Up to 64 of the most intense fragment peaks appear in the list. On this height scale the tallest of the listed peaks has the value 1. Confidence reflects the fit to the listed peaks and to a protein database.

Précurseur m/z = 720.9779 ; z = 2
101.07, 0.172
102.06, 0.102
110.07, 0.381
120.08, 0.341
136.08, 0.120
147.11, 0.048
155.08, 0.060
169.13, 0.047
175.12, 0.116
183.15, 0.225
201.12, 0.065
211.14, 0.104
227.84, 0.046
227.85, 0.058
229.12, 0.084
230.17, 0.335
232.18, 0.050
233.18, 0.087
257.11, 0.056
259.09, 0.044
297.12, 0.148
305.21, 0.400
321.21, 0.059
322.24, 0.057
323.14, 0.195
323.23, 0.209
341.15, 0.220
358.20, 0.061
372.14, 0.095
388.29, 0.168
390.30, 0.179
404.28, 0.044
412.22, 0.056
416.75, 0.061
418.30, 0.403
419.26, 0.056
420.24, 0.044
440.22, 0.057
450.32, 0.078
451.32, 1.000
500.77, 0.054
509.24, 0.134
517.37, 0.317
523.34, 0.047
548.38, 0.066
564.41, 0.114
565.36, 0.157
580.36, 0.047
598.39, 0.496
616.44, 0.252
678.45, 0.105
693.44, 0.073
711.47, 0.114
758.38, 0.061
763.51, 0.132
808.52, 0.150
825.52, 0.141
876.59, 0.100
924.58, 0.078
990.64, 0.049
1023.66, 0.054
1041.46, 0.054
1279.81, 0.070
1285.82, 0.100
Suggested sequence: (+304.21)-VIVFLNK(+304.21) (confidence 0.99)
PTMs: a TMTpro tag on the N-terminus and a TMTpro tag on K7; Calculated monoisotopic mass: 1439.9361 Da; Error: +3.6 ppm; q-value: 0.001; From protein: Vomeronasal type-1 receptor 5 (VN1R5, Q7Z5H4); Position in protein: 120-126; Species: Homo sapiens; Observed mass: 1439.941 Da; Residues the ladder does not order: none
Explained peaks: {"y1": 451.32, "whole tag": 305.21, "immonium F": 120.08, "b2": 517.37, "b3": 616.44, "y2": 565.36, "y4": 825.52, "b4": 763.51, "y3": 678.45, "b5": 876.59, "y5": 924.58, "b6": 990.64, "b1": 404.28}

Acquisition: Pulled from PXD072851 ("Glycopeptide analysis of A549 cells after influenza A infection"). Sample details: organism: Homo sapiens; influenza A virus; strain: A549; material: cells; fraction: F13. Protease: trypsin. Frag. method: HCD.